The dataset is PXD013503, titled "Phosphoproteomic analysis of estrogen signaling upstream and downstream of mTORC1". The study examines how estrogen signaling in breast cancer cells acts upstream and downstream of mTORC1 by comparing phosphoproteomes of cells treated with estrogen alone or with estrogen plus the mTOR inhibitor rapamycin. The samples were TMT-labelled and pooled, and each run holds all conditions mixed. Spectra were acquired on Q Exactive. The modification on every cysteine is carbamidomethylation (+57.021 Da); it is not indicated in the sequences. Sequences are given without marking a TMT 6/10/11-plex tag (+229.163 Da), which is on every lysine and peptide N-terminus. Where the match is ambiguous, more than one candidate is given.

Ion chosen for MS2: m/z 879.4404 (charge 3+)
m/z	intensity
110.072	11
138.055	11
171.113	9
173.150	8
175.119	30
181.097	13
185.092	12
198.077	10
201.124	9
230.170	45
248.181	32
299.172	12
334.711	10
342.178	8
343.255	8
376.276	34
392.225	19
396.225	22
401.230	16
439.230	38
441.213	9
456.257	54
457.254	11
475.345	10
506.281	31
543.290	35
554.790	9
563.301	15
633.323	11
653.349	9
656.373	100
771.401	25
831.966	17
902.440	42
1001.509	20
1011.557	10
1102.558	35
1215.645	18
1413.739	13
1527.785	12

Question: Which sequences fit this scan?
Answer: RRGS[Phospho]DIDNPTLTVMDISPPSR - near certain

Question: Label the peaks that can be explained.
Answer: 656.373 -> y6, 456.257 -> y4, 230.170 -> tag ion, 902.440 -> y8, 439.230 -> y4-NH3, 1102.558 -> y10, 543.290 -> y5, 506.281 -> b7-H3PO4++, 175.119 -> y1, 771.401 -> y7, 1001.509 -> y9, 392.225 -> b5-H3PO4++, 1215.645 -> y11, 563.301 -> b8-H3PO4++, 1413.739 -> y13, 1527.785 -> y14, 185.092 -> int SP, 457.254 -> y4 isotope, 334.711 -> b4-H3PO4++, 1011.557 -> b7-H3PO4, 201.124 -> int TV, 441.213 -> b5++, 342.178 -> y3-NH3

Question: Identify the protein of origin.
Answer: Mitogen-activated protein kinase kinase kinase 2 (MAP3K2, Q9Y2U5), residues 328 to 348.

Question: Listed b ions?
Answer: b5.

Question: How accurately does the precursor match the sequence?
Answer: From the calculated m/z, 879.4403, an error of +0.1 ppm follows.